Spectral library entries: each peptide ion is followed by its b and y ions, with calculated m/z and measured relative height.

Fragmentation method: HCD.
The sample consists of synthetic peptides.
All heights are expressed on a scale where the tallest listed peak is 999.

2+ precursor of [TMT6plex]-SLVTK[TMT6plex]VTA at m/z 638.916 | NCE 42
```text
	mass_to_charge:317.20 rel_int:929 assignment:b1
	mass_to_charge:430.29 rel_int:999 assignment:b2
	mass_to_charge:494.33 rel_int:759 assignment:b5^2
	mass_to_charge:529.35 rel_int:609 assignment:b3
	mass_to_charge:543.87 rel_int:180 assignment:b6^2
	mass_to_charge:594.39 rel_int:70 assignment:b7^2
	mass_to_charge:630.40 rel_int:410 assignment:b4
	mass_to_charge:647.43 rel_int:430 assignment:y4
	mass_to_charge:748.48 rel_int:300 assignment:y5
	mass_to_charge:847.55 rel_int:190 assignment:y6
	mass_to_charge:960.63 rel_int:120 assignment:y7
```

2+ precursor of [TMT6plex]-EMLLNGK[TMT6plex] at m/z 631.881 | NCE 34
```text
	mass_to_charge:359.21 rel_int:919 assignment:b1
	mass_to_charge:376.28 rel_int:250 assignment:y1
	mass_to_charge:433.30 rel_int:539 assignment:y2
	mass_to_charge:490.25 rel_int:769 assignment:b2
	mass_to_charge:547.34 rel_int:879 assignment:y3
	mass_to_charge:603.34 rel_int:999 assignment:b3
	mass_to_charge:660.42 rel_int:769 assignment:y4
	mass_to_charge:716.42 rel_int:539 assignment:b4
	mass_to_charge:773.51 rel_int:390 assignment:y5
	mass_to_charge:830.46 rel_int:230 assignment:b5
	mass_to_charge:887.49 rel_int:60 assignment:b6
	mass_to_charge:904.55 rel_int:490 assignment:y6
```

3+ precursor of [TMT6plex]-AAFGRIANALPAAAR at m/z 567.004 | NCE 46
```text
	mass_to_charge:175.12 rel_int:999 assignment:y1
	mass_to_charge:243.15 rel_int:70 assignment:y5^2
	mass_to_charge:246.16 rel_int:80 assignment:y2
	mass_to_charge:301.21 rel_int:250 assignment:b1
	mass_to_charge:317.19 rel_int:80 assignment:y3
	mass_to_charge:366.72 rel_int:130 assignment:b5^2
	mass_to_charge:372.24 rel_int:380 assignment:b2
	mass_to_charge:388.23 rel_int:120 assignment:y4
	mass_to_charge:458.78 rel_int:40 assignment:b7^2
	mass_to_charge:485.28 rel_int:629 assignment:y5
	mass_to_charge:515.80 rel_int:290 assignment:b8^2
	mass_to_charge:519.31 rel_int:230 assignment:b3
	mass_to_charge:551.32 rel_int:340 assignment:b9^2
	mass_to_charge:576.33 rel_int:170 assignment:b4
	mass_to_charge:590.85 rel_int:20 assignment:y12^2
	mass_to_charge:598.37 rel_int:110 assignment:y6
	mass_to_charge:607.86 rel_int:180 assignment:b10^2
	mass_to_charge:656.39 rel_int:50 assignment:b11^2
	mass_to_charge:669.40 rel_int:120 assignment:y7
	mass_to_charge:691.91 rel_int:40 assignment:b12^2
	mass_to_charge:699.90 rel_int:10 assignment:y14^2
	mass_to_charge:727.43 rel_int:10 assignment:b13^2
	mass_to_charge:762.95 rel_int:20 assignment:b14^2
	mass_to_charge:783.45 rel_int:100 assignment:y8
	mass_to_charge:854.48 rel_int:140 assignment:y9
	mass_to_charge:967.57 rel_int:70 assignment:y10
	mass_to_charge:1030.60 rel_int:60 assignment:b8
	mass_to_charge:1101.64 rel_int:20 assignment:b9
	mass_to_charge:1214.72 rel_int:10 assignment:b10
```

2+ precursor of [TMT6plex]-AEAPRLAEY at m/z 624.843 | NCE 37
```text
	mass_to_charge:182.08 rel_int:185 assignment:y1
	mass_to_charge:301.21 rel_int:259 assignment:b1
	mass_to_charge:311.12 rel_int:37 assignment:y2
	mass_to_charge:377.72 rel_int:419 assignment:b5^2
	mass_to_charge:430.25 rel_int:604 assignment:b2
	mass_to_charge:434.27 rel_int:49 assignment:b6^2
	mass_to_charge:469.78 rel_int:148 assignment:b7^2
	mass_to_charge:501.29 rel_int:999 assignment:b3
	mass_to_charge:534.31 rel_int:370 assignment:b8^2
	mass_to_charge:598.34 rel_int:62 assignment:b4
	mass_to_charge:651.35 rel_int:37 assignment:y5
	mass_to_charge:748.40 rel_int:308 assignment:y6
	mass_to_charge:819.44 rel_int:740 assignment:y7
	mass_to_charge:948.48 rel_int:358 assignment:y8
```

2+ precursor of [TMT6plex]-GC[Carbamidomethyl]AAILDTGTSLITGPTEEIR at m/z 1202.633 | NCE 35
```text
	mass_to_charge:175.12 rel_int:240 assignment:y1
	mass_to_charge:287.19 rel_int:130 assignment:b1
	mass_to_charge:288.20 rel_int:300 assignment:y2
	mass_to_charge:417.25 rel_int:130 assignment:y3
	mass_to_charge:447.22 rel_int:270 assignment:b2
	mass_to_charge:518.26 rel_int:400 assignment:b3
	mass_to_charge:546.29 rel_int:40 assignment:y4
	mass_to_charge:589.30 rel_int:999 assignment:b4
	mass_to_charge:647.34 rel_int:10 assignment:y5
	mass_to_charge:702.38 rel_int:769 assignment:b5
	mass_to_charge:744.39 rel_int:120 assignment:y6
	mass_to_charge:801.41 rel_int:260 assignment:y7
	mass_to_charge:815.46 rel_int:360 assignment:b6
	mass_to_charge:902.46 rel_int:270 assignment:y8
	mass_to_charge:930.49 rel_int:879 assignment:b7
	mass_to_charge:1015.54 rel_int:150 assignment:y9
	mass_to_charge:1031.54 rel_int:130 assignment:b8
	mass_to_charge:1088.56 rel_int:80 assignment:b9
	mass_to_charge:1128.63 rel_int:90 assignment:y10
	mass_to_charge:1189.61 rel_int:90 assignment:b10
	mass_to_charge:1215.66 rel_int:140 assignment:y11
	mass_to_charge:1276.64 rel_int:110 assignment:b11
	mass_to_charge:1316.71 rel_int:90 assignment:y12
	mass_to_charge:1373.73 rel_int:230 assignment:y13
	mass_to_charge:1389.72 rel_int:130 assignment:b12
	mass_to_charge:1474.77 rel_int:809 assignment:y14
	mass_to_charge:1502.81 rel_int:160 assignment:b13
	mass_to_charge:1589.80 rel_int:330 assignment:y15
	mass_to_charge:1603.86 rel_int:70 assignment:b14
	mass_to_charge:1660.88 rel_int:40 assignment:b15
	mass_to_charge:1702.89 rel_int:430 assignment:y16
	mass_to_charge:1815.97 rel_int:160 assignment:y17
	mass_to_charge:1887.01 rel_int:110 assignment:y18
	mass_to_charge:1958.04 rel_int:70 assignment:y19
	mass_to_charge:1988.02 rel_int:10 assignment:b18
```

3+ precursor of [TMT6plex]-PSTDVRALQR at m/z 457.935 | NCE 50
```text
	mass_to_charge:175.12 rel_int:999 assignment:y1
	mass_to_charge:303.18 rel_int:140 assignment:y2
	mass_to_charge:322.20 rel_int:30 assignment:y5^2
	mass_to_charge:371.74 rel_int:210 assignment:y6^2
	mass_to_charge:414.26 rel_int:220 assignment:b2
	mass_to_charge:416.26 rel_int:170 assignment:y3
	mass_to_charge:429.25 rel_int:30 assignment:y7^2
	mass_to_charge:443.25 rel_int:60 assignment:b6^2
	mass_to_charge:487.30 rel_int:569 assignment:y4
	mass_to_charge:515.30 rel_int:110 assignment:b3
	mass_to_charge:630.33 rel_int:450 assignment:b4
	mass_to_charge:729.40 rel_int:30 assignment:b5
	mass_to_charge:885.50 rel_int:10 assignment:b6
```

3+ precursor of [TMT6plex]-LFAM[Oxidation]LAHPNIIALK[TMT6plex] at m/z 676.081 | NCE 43
```text
	mass_to_charge:343.25 rel_int:280 assignment:b1
	mass_to_charge:376.28 rel_int:739 assignment:y1
	mass_to_charge:489.36 rel_int:559 assignment:y2
	mass_to_charge:490.32 rel_int:200 assignment:b2
	mass_to_charge:499.33 rel_int:30 assignment:y7^2
	mass_to_charge:515.29 rel_int:70 assignment:b7^2
	mass_to_charge:560.40 rel_int:999 assignment:y3
	mass_to_charge:561.36 rel_int:490 assignment:b3
	mass_to_charge:620.84 rel_int:70 assignment:b9^2
	mass_to_charge:673.48 rel_int:599 assignment:y4
	mass_to_charge:708.40 rel_int:380 assignment:b4
	mass_to_charge:786.57 rel_int:180 assignment:y5
	mass_to_charge:821.48 rel_int:220 assignment:b5
	mass_to_charge:892.52 rel_int:280 assignment:b6
	mass_to_charge:900.61 rel_int:110 assignment:y6
	mass_to_charge:997.66 rel_int:260 assignment:y7
	mass_to_charge:1029.58 rel_int:30 assignment:b7
```

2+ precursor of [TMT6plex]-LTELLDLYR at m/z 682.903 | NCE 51
```text
	mass_to_charge:175.12 rel_int:999 assignment:y1
	mass_to_charge:338.18 rel_int:150 assignment:y2
	mass_to_charge:343.25 rel_int:390 assignment:b1
	mass_to_charge:444.30 rel_int:280 assignment:b2
	mass_to_charge:451.27 rel_int:529 assignment:y3
	mass_to_charge:461.26 rel_int:20 assignment:y7^2
	mass_to_charge:566.29 rel_int:40 assignment:y4
	mass_to_charge:573.34 rel_int:849 assignment:b3
	mass_to_charge:679.38 rel_int:20 assignment:y5
	mass_to_charge:686.43 rel_int:290 assignment:b4
	mass_to_charge:792.46 rel_int:30 assignment:y6
	mass_to_charge:799.51 rel_int:40 assignment:b5
	mass_to_charge:914.54 rel_int:120 assignment:b6
	mass_to_charge:1022.55 rel_int:10 assignment:y8
```